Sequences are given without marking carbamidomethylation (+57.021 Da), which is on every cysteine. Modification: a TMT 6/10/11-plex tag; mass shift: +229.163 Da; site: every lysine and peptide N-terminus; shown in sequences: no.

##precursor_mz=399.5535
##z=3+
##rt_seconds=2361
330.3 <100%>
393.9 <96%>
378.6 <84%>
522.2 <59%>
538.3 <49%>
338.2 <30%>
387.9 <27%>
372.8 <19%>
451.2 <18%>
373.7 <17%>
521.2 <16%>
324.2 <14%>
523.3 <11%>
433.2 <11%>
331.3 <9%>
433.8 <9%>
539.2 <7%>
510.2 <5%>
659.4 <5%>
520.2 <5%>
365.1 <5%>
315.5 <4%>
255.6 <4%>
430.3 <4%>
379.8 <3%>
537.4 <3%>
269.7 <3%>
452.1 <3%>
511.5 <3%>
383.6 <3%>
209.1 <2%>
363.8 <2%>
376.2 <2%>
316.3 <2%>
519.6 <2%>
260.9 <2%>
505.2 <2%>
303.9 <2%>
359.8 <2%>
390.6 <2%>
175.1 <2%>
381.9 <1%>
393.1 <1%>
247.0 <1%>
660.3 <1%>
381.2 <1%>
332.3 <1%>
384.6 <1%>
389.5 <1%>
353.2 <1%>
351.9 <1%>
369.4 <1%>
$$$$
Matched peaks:
b3^2+: 269.7
y5^2+: 330.3
y2 or b4^2+: 338.2
precursor-H2O^3+: 393.9
b6^2+: 430.3
y3-H2O: 433.2
y3: 451.2
y3 isotope: 452.1
a3: 510.2
b3-H2O: 520.2
b3-NH3: 521.2
y4: 522.2
y4 isotope: 523.3
b3: 538.3
b3 isotope: 539.2
y5: 659.4
y5 isotope: 660.3
Top hit: GNHHALYR - 95%
Modifications: only the fixed ones | Formula: C50[13C]4H82N17[15N]O13 | Calculated monoisotopic mass: 1195.6413 Da | Precursor mass error: -2.2 ppm | Matched intensity: 64% | Bonds covered: 4 of 7 | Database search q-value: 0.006 | Source protein: Protein S100-A8 (S100a8, P50115) | Protein positions: 24-31 | Precursor neutral mass: 1195.639 Da | Stretches of unproven order: G1-H3, Y7-R8

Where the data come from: Taxon: Rattus norvegicus. The sample: strain: Han Wistar (RjHan:WI); time: 12 weeks on diet; diet: CDAA and CSAA animals mixed in one TMT plex. Proteolytic enzyme: trypsin. MS2 spectra: CID, acquired on Orbitrap Fusion Lumos. Fragment masses are of low resolution, good to about 0.5 m/z.